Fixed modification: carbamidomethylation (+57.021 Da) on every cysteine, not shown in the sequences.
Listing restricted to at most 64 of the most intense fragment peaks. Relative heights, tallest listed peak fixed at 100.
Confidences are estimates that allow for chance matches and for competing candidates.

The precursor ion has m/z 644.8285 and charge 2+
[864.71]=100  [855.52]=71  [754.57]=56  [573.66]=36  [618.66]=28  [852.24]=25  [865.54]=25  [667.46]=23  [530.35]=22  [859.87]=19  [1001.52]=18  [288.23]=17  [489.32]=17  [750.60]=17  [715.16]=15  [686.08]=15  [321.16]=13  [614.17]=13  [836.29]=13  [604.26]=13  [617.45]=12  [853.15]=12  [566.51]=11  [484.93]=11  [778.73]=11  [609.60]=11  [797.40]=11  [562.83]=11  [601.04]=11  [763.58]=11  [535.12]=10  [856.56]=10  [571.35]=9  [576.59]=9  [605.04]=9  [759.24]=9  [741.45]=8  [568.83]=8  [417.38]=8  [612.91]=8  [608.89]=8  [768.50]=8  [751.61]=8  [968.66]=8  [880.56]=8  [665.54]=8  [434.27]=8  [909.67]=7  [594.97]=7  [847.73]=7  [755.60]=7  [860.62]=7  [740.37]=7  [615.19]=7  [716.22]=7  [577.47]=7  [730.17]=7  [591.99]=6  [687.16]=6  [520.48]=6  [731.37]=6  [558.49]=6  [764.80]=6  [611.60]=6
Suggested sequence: [+27.9949]-EYLTSHLEIR
Confidence in the match: 85%
Alternatives: none of these, 15%
PTMs: formylation on the N-terminus
Formula: C57H89N15O19
Precursor mass error: -2.7 ppm
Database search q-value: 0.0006
Residues whose order the peaks leave open: I9-R10
Fragment assignments: 855.52 -> y7, 754.57 -> y6, 667.46 -> y5, 530.35 -> y4, 1001.52 -> b8, 288.23 -> y2, 321.16 -> b2, 604.26 -> b5-H2O, 566.51 -> y9++, 484.93 -> y8++, 856.56 -> y7 iso1, 759.24 -> b6, 741.45 -> b6-H2O, 417.38 -> y3, 968.66 -> y8, 434.27 -> b3, 755.60 -> y6 iso1

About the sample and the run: Organisms in this study: Mus musculus and Rattus norvegicus. Brain or neuron membrane fractions solubilized in CL-91, affinity-purified, run briefly on SDS-PAGE, lanes cut in two sections, in-gel trypsin digest; nanoLC C18, acetic acid/acetonitrile gradient, Orbitrap Elite (CID top10) or Q Exactive HF-X (HCD top25), positive mode. Experimental condition: material: brain membrane fraction; treatment: affinity purification with anti-RTN4R; method: Orbitrap Elite, CID top10. Digestion protease: trypsin. Fragment m/z values are accurate only to about 0.5.